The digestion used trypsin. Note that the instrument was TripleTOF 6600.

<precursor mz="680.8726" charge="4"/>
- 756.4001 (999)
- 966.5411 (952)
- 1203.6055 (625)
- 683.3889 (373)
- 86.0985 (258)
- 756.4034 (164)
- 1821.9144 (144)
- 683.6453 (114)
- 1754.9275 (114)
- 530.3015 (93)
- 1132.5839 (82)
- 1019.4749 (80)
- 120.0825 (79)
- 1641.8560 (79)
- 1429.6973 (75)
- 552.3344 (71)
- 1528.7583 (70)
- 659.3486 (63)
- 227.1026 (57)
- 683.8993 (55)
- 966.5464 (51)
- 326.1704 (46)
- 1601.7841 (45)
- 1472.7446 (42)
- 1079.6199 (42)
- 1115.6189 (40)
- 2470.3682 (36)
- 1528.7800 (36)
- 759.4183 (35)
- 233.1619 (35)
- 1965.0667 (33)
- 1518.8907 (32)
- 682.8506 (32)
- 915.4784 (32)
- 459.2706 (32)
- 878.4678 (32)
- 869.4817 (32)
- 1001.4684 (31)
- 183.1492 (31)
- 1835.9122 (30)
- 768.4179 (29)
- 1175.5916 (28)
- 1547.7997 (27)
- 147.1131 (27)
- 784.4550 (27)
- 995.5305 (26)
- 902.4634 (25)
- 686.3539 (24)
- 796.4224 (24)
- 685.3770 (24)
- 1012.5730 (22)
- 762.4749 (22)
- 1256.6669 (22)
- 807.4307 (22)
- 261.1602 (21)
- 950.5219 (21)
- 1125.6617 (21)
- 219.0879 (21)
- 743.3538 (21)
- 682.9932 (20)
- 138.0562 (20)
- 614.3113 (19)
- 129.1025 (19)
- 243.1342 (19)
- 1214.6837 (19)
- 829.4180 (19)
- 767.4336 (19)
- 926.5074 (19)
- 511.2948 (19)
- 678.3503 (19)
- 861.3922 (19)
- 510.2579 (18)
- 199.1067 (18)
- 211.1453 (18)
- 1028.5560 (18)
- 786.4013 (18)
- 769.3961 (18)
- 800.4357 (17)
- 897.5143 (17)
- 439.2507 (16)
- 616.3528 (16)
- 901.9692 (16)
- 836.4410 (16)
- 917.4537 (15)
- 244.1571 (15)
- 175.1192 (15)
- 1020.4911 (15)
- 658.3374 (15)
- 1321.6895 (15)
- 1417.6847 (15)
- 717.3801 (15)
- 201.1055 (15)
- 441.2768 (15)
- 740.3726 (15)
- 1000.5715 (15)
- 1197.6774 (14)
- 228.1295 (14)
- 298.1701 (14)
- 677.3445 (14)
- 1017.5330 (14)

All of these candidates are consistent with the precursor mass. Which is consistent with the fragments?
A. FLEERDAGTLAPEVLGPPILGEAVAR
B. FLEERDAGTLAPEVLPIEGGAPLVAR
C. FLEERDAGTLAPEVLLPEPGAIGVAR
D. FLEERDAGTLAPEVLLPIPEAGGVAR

Answer D: FLEERDAGTLAPEVLLPIPEAGGVAR. b and y ions that find a matching peak: 9 for A, 11 for B, 13 for C and 18 for D.

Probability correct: 0.99
Assignments: 175.1192 (y1), 459.2706 (y5), 530.3015 (y6), 659.3486 (y7), 756.4001 (y8), 869.4817 (y9), 966.5411 (y10), 1079.6199 (y11), 261.1602 (b2), 1019.4749 (b9), 1132.5839 (b10), 1203.6055 (b11), 1429.6973 (b13), 1528.7583 (b14), 1641.8560 (b15), 1754.9275 (b16), 926.5074 (b17(2+)), 1965.0667 (b18), 1001.4684 (b9-18), 233.1619 (a2), 183.1492 (int LP-28), 199.1067 (int PE-28), 211.1453 (int LP), 227.1026 (int PE), 243.1342 (int LE), 326.1704 (int PEV), 86.0985 (immonium L/I), 120.0825 (immonium F)